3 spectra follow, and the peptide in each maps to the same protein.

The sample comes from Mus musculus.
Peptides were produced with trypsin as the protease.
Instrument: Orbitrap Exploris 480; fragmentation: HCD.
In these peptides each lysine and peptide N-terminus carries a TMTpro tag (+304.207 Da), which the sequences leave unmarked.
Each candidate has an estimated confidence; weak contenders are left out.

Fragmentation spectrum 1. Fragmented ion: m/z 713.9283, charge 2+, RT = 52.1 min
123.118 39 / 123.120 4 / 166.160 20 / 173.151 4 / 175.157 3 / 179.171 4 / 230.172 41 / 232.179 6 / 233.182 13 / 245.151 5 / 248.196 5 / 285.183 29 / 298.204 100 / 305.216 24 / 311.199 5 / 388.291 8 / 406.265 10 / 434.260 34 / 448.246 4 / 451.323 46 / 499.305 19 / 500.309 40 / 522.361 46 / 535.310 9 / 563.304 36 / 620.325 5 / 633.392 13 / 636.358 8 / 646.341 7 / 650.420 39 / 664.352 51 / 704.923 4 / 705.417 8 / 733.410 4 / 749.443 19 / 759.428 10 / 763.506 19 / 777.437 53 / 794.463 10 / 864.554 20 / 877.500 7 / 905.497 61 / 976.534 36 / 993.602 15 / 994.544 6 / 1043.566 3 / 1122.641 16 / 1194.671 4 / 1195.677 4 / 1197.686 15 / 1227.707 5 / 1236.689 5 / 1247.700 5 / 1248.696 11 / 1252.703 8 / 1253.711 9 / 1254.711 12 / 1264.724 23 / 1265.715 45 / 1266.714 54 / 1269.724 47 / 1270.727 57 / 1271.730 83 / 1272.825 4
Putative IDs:
#1 EETLQAK, almost certain, 99%
Peak assignments: 905.497 = b5, 777.437 = b4, 664.352 = b3, 522.361 = y2, 451.323 = y1, 650.420 = y3, 563.304 = b2, 976.534 = b6, 434.260 = b1, 305.216 = tag ion, 864.554 = y5, 763.506 = y4, 749.443 = a4, 993.602 = y6, 633.392 = y3-NH3, 759.428 = b4-H2O, 406.265 = a1, 535.310 = a2, 705.417 = precursor-NH3 2+, 636.358 = a3, 877.500 = a5, 646.341 = b3-H2O, 704.923 = precursor-H2O 2+

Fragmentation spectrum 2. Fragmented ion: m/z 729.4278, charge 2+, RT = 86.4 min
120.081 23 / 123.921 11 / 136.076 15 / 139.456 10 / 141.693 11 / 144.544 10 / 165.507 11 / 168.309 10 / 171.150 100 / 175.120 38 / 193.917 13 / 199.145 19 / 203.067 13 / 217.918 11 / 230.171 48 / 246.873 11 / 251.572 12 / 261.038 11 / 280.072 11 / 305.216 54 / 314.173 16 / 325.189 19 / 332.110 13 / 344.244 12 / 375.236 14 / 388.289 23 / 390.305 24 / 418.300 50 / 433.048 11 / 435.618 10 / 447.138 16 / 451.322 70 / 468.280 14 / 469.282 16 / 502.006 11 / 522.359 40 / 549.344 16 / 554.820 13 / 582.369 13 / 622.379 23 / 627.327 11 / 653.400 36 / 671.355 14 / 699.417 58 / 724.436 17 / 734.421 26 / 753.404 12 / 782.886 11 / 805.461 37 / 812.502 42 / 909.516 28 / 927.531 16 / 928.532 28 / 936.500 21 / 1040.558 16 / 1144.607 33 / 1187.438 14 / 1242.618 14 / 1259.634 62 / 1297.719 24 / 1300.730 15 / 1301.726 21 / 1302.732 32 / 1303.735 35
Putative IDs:
#1 LMGQAMAK, almost certain, 99%
Peak assignments: 451.322 = y1, 305.216 = tag ion, 418.300 = b1, 522.359 = y2, 805.461 = b5, 653.400 = y3, 909.516 = y6, 734.421 = b4, 390.305 = a1, 936.500 = b6, 724.436 = y4, 1040.558 = y7, 549.344 = b2

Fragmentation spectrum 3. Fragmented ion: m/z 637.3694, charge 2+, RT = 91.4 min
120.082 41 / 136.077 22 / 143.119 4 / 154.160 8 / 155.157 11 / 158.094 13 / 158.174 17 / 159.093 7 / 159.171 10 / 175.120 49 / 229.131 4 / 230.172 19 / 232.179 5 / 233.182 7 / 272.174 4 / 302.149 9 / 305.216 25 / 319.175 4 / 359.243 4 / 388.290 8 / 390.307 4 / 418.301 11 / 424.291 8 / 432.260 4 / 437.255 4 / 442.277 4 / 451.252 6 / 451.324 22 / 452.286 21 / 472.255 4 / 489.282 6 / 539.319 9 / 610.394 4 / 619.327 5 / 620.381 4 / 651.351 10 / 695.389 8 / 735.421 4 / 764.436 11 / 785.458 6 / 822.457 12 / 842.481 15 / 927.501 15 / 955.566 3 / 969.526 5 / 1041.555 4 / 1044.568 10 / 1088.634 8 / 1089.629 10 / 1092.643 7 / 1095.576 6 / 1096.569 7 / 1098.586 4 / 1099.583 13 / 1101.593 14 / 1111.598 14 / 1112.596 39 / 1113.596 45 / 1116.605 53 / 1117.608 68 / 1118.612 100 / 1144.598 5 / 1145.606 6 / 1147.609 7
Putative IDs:
#1 FSVFGLGSR, almost certain, 99%
Peak assignments: 175.120 = y1, 120.082 = imm. F, 305.216 = tag ion, 452.286 = b1, 842.481 = b5, 158.094 = y1-NH3, 822.457 = y8, 539.319 = b2, 302.149 = y3-NH3, 424.291 = a1, 489.282 = y5, 785.458 = b4, 619.327 = y6-NH3, 620.381 = b3-H2O, 735.421 = y7, 610.394 = a3, 472.255 = y5-NH3, 319.175 = y3, 432.260 = y4, 955.566 = b6

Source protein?
Nitric oxide synthase 1 (Nos1, Q9Z0J4).

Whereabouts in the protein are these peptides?
LMGQAMAK (744-751), FSVFGLGSR (879-887), EETLQAK (1294-1300).

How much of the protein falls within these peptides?
Covered residues: 24/1429 (2%).